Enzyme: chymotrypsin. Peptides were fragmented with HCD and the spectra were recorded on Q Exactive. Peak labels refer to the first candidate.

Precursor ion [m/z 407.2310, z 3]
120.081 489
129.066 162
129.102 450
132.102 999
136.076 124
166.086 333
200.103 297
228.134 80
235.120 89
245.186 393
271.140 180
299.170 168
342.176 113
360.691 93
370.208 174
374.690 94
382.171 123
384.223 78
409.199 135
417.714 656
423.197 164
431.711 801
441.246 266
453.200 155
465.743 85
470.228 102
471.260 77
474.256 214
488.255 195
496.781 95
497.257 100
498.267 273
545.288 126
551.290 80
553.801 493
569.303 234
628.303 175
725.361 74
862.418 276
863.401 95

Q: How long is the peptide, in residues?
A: It has 10 residues.

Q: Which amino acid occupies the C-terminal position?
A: That is leucine or isoleucine (L/I).

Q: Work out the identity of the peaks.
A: {"y1 +L": 132.102, "y2 +L": 245.186, "y8^2": 496.781, "y9^2 +N": 553.801, "b2 +IN": 228.134, "b5 +EDR": 628.303, "b8^2 +LPH": 488.255, "y9-NH3^2": 545.288}

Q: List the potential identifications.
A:
#1 INEDRLPHLL | 0.99

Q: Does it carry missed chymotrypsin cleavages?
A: The chain stayed uncut after L9, which makes 1.

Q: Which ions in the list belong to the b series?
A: b2, b5 and b8.

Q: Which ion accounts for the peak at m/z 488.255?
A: That's b8^2 at m/z 488.255, in other words the first 8 residues (INEDRLPH), charge 2+.